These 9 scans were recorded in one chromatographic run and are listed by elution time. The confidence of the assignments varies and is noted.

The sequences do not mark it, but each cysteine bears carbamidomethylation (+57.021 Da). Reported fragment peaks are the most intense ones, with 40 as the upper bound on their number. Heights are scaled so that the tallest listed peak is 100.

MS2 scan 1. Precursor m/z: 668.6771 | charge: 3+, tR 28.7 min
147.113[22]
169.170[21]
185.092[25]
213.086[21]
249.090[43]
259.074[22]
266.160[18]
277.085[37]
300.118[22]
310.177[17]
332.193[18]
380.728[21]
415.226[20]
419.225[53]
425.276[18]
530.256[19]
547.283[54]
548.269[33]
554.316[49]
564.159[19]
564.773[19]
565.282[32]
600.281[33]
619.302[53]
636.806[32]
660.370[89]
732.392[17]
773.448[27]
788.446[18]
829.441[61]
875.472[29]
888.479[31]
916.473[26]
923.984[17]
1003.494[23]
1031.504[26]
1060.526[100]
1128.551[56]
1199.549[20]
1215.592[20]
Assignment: HKPGPASISPDSPIAAENSK via the M+1 peak
ID confidence: 98%
Molecular formula: C86H139N25O30
Precursor neutral mass: 2003.009 Da (M+1 peak)
Fragment annotation:
147.113  y1
266.160  b2
300.118  SPD internal
415.226  y8^2
530.256  y5-H2O
548.269  y5
564.773  y11^2
619.302  y6
732.392  y7
788.446  b8
829.441  y8
875.472  b9
916.473  y9
1031.504  y10
1128.551  y11
1215.592  y12

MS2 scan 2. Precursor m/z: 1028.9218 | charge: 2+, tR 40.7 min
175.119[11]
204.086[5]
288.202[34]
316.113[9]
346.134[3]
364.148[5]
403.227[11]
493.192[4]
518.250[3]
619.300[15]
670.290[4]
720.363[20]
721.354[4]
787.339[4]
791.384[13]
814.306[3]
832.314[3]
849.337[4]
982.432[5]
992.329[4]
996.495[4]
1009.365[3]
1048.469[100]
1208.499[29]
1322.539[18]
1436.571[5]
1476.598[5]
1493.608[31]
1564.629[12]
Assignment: FTDEAGNNCPCATTDDLR
ID confidence: 99%
Molecular formula: C81H125N25O34S2
Precursor neutral mass: 2055.829 Da
Fragment annotation:
175.119  y1
288.202  y2
316.113  DEA internal
346.134  b3-H2O
364.148  b3
403.227  y3
493.192  b4
518.250  y4
619.300  y5
791.384  y7
832.314  b8-NH3
849.337  b8
992.329  b9-NH3
1009.365  b9
1048.469  y9
1208.499  y10
1322.539  y11
1436.571  y12
1476.598  y13-NH3
1493.608  y13
1564.629  y14

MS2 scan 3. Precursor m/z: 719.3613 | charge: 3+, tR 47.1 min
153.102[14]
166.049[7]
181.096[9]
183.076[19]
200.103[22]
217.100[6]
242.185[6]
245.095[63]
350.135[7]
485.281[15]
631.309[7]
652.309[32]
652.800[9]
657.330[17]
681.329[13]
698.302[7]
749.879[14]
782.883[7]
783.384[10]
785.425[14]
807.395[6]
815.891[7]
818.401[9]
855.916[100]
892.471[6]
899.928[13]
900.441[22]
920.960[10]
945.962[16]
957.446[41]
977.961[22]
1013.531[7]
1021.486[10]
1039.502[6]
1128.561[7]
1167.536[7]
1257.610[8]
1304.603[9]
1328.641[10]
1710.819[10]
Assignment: IKDYAFIHFEERECAVK via the M+1 peak
ID confidence: 90%
Molecular formula: C98H147N25O28S
Precursor neutral mass: 2155.062 Da (M+1 peak)
Fragment annotation:
242.185  b2
652.800  y10^2
681.329  y16^3
782.883  y12^2
783.384  y12^2 13C
818.401  y13^2
899.928  y14^2
957.446  y15^2
1021.486  y16^2
1167.536  y9
1304.603  y10

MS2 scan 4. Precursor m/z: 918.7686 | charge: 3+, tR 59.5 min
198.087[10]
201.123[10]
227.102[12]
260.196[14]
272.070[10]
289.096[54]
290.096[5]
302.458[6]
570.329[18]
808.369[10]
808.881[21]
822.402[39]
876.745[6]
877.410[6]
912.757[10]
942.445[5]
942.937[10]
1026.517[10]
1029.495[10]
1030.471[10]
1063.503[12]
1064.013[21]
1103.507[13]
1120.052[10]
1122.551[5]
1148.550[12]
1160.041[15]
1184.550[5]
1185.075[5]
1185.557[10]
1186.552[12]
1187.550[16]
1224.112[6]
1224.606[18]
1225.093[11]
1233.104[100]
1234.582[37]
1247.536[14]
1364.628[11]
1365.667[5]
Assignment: CQPEINKENYLSEGSRYDYFIK via the M+1 peak
ID confidence: 90%
Molecular formula: C122H181N31O40S
Precursor neutral mass: 2753.284 Da (M+1 peak)
Fragment annotation:
201.123  LS internal
227.102  PE internal
260.196  y2
272.070  b2-NH3
289.096  b2
570.329  y4
822.402  y20^3
912.757  precursor-NH3^3
942.445  y15^2
1063.503  y17^2
1064.013  y17^2 13C
1120.052  y18^2
1224.112  y20-H2O^2
1224.606  y20-NH3^2
1233.104  y20^2
1247.536  b20^2
1364.628  y11

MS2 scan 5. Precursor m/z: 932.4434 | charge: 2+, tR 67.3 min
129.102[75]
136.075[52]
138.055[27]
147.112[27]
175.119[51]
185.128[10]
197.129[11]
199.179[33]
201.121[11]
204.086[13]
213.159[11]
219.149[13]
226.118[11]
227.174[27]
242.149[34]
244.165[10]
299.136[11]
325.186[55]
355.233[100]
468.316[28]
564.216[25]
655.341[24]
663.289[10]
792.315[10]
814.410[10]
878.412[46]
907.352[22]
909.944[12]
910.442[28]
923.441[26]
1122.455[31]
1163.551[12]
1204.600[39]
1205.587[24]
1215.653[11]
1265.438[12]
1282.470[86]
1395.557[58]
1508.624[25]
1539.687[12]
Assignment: LLQLLCNTDEVCNDR via the M+1 peak
ID confidence: 99%
Molecular formula: C75H127N23O28S2
Precursor neutral mass: 1862.872 Da (M+1 peak)
Fragment annotation:
175.119  y1
199.179  a2
227.174  b2
242.149  LQ internal
355.233  b3
468.316  b4
564.216  y4
663.289  y5
792.315  y6
907.352  y7
1122.455  y9
1265.438  y10-NH3
1282.470  y10
1395.557  y11
1508.624  y12

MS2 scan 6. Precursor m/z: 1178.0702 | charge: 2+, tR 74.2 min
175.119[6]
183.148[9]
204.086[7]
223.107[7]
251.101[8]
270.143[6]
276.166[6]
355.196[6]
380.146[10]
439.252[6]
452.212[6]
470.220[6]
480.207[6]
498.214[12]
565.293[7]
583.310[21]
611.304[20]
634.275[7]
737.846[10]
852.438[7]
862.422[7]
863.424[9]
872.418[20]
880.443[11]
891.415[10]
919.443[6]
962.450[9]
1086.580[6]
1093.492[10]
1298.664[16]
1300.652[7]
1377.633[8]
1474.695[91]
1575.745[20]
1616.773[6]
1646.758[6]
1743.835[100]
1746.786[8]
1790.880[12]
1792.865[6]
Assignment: LDDGPIPATPGGGLMAGSLSNEER via the M+1 peak
ID confidence: 90%
Molecular formula: C98H160N28O37S
Precursor neutral mass: 2354.126 Da (M+1 peak)
Fragment annotation:
175.119  y1
270.143  PAT internal
470.220  a5
480.207  b5-H2O
498.214  b5
583.310  a6
611.304  b6
634.275  y5
737.846  y15^2
862.422  b9-H2O
863.424  y18-H2O^2
872.418  y18^2
880.443  b9
891.415  y8
962.450  y9
1093.492  y10
1377.633  y14
1474.695  y15
1575.745  y16
1646.758  y17
1743.835  y18

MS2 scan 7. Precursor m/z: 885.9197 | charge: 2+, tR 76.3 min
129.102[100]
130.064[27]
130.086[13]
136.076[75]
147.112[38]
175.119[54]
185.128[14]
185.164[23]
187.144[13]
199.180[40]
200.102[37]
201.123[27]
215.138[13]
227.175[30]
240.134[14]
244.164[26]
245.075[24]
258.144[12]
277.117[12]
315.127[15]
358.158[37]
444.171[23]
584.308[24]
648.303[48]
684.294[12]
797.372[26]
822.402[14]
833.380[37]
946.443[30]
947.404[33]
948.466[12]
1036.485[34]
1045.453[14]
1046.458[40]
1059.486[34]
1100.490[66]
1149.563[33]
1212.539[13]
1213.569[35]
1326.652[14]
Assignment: AQDELLSESLNM(+15.99)FEK via the M+1 peak
ID confidence: 99%
Molecular formula: C75H120N18O29S
Precursor neutral mass: 1769.825 Da (M+1 peak)
Fragment annotation:
129.102  y1-H2O
130.086  y1-NH3
147.112  y1
200.102  b2
258.144  y2-H2O
315.127  b3
358.158  DEL internal
444.171  b4
684.294  y5
797.372  y6
1036.485  y9-CH4SO
1100.490  y9
1149.563  y10-CH4SO
1213.569  y10
1326.652  y11

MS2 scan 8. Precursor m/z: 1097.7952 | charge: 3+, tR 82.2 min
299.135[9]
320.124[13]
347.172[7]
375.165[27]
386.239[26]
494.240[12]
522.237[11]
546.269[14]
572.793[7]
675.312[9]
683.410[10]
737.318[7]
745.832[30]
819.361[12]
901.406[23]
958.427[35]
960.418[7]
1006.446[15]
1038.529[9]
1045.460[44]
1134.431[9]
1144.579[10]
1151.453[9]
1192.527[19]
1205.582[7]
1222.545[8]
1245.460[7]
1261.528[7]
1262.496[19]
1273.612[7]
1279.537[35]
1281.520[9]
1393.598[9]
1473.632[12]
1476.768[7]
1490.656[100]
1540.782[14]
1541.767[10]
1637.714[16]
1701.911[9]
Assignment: DGFMCLNNQAGAPNYFPNSFSGPEECPAAK via the M+1 peak
ID confidence: 55%
Competing matches: DGFMCLN(+0.98)NQAGAPNYFPNSFSGPEECPAAK, 10%; DGFMCLNN(+0.98)QAGAPNYFPNSFSGPEECPAAK, 10%; DGFMCLNNQAGAPN(+0.98)YFPNSFSGPEECPAAK, 5%
Either deamidation, or the instrument picked a heavier isotope.
Precursor neutral mass: 3290.364 Da (M+1 peak)
Fragment annotation (best match):
299.135  PNS internal
320.124  b3
375.165  PNY internal
386.239  y4
522.237  PNYF internal
546.269  y5
675.312  y6
737.318  y14-NH3^2
745.832  y14^2
819.361  y15^2
901.406  y8
958.427  y9
1006.446  y18^2
1045.460  y10
1134.431  b10-NH3
1151.453  b10
1192.527  y11
1262.496  b12-NH3
1393.598  y13
1473.632  y14-NH3
1490.656  y14
1637.714  y15

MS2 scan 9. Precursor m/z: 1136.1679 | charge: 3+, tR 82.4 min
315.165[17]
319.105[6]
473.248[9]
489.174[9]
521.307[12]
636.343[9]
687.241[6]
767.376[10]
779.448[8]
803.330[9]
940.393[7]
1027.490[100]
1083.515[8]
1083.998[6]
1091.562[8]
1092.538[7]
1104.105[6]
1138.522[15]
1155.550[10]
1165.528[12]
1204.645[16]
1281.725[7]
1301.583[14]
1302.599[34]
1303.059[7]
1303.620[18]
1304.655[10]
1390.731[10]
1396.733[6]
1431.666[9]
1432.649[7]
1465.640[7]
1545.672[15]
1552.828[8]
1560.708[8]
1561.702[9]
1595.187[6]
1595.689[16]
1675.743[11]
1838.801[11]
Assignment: SQVCDNVCLYAQKYDEEFQPYMDQFVK via the M+2 peak
ID confidence: 98%
Molecular formula: C150H218N36O49S3
Precursor neutral mass: 3405.482 Da (M+2 peak)
Fragment annotation:
315.165  b3
489.174  VCDN internal
521.307  y4
636.343  y5
687.241  b6-NH3
767.376  y6
803.330  b7
1027.490  y8
1083.515  y17^2
1138.522  y9-NH3
1155.550  y9
1301.583  y20^2
1302.599  y10
1431.666  y11
1465.640  y23^2
1545.672  y24^2
1560.708  y12
1561.702  y12 13C
1595.187  y25^2
1595.689  y25^2 13C
1675.743  y13
1838.801  y14

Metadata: Species: Nasonia vitripennis. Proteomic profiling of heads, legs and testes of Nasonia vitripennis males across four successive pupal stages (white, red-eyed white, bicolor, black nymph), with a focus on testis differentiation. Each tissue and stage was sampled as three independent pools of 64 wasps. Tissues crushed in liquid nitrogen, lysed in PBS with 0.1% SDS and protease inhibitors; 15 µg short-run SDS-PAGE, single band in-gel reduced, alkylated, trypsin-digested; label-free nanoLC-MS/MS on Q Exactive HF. Protein cleavage by trypsin. These spectra were measured on Q Exactive HF.